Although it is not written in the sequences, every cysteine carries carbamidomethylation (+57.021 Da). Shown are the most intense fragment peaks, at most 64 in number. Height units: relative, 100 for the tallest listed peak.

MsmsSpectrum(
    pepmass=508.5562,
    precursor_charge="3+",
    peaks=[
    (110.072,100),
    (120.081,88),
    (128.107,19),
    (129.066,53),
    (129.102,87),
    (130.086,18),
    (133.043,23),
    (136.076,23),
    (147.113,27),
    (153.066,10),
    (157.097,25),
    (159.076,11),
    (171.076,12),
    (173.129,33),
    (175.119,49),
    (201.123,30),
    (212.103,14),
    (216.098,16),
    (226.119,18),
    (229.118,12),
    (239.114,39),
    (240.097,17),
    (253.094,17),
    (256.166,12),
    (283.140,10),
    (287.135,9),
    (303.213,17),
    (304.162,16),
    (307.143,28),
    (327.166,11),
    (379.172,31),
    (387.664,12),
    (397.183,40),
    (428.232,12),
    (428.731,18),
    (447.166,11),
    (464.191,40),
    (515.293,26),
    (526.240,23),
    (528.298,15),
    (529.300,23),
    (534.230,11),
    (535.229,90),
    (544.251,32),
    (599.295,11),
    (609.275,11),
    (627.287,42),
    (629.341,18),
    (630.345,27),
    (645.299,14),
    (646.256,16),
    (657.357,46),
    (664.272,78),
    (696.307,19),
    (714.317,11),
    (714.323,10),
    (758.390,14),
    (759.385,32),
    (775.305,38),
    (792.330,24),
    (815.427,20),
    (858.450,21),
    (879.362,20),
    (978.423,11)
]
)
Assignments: immonium H 110.07 | y4 535.23 | immonium F 120.08 | y5 664.27 | y1 175.12 | b6-H2O 627.29 | b4 397.18 | y3 464.19 | b2 239.11 | y6-NH3 775.31 | b5 544.25 | b4-H2O 379.17 | y6 792.33 | immonium C(cam) 133.04 | b5-H2O 526.24 | y7 879.36 | y2 304.16 | y5-H2O 646.26 | int SQ 216.10 | b6 645.30 | y6-H2O++ 387.66 | int TG 159.08 | y3-NH3 447.17 | b7-H2O 714.32 | y2-NH3 287.14
Peptide call: HTGTFTSQEACER [99%]
Modified residues: only the fixed ones
Precursor mass error: -0.2 ppm
Matched intensity: 51%
Cleavages seen: 10 of 12
Protein: Hemolin (LOC118275461, A0A9R0EXC1)
Protein's organism: Spodoptera frugiperda
Precursor neutral mass: 1522.647 Da

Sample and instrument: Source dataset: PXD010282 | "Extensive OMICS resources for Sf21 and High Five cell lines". Species in the dataset: Spodoptera frugiperda and Trichoplusia ni. enzyme=trypsin. The peak lists were processed by MaxQuant, which moves fragments of known charge to their 1+ m/z.